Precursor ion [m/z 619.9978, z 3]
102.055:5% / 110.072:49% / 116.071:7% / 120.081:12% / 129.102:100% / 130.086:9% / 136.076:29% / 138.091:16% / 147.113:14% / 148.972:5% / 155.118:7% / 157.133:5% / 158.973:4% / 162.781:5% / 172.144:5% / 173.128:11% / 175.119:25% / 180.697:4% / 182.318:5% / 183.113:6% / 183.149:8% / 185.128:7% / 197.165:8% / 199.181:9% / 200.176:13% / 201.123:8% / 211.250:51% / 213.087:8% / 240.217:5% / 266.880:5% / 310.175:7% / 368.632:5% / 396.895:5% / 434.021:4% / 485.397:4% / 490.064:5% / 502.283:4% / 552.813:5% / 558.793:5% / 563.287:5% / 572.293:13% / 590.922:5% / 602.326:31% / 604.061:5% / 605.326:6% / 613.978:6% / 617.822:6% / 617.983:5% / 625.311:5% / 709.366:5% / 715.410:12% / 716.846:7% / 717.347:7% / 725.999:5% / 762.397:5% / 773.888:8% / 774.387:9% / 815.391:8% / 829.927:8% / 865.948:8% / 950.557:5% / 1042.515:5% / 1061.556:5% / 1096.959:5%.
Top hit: KALLNSDYTHLGVGVDR
Conf.: fairly confident, 90%
Not ruled out: nothing close
Molecular formula: C81H132N24O26 | Theoretical neutral mass: 1856.9745 Da | Precursor mass error: -1.6 ppm | Intensity explained: 30% | Bonds covered: 6 of 16 | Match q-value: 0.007 | Source protein: Uncharacterized membrane protein YlbC (ylbC, O34586) | Location: 319-335 | Measured neutral mass: 1856.972 Da
Peak identities: 110.07 = immonium H, 602.33 = y6, 136.08 = immonium Y, 175.12 = y1, 572.29 = b10 2+, 715.41 = y7, 829.93 = y15 2+, 717.35 = y13 2+ M+1, 716.85 = y13 2+, 183.11 = b2-NH3, 563.29 = b10-H2O 2+, 558.79 = y10 2+, 172.14 = a2

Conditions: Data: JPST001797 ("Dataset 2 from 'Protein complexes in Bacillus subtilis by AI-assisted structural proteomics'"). The sample comes from Bacillus subtilis subsp. subtilis str. 168. Sample details: strain: 168; material: cell debris (insoluble fraction); treatment: in-cell crosslinking with DSSO; fraction: SCX 14. Proteolysis: trypsin. Spectra were acquired on Q Exactive HF.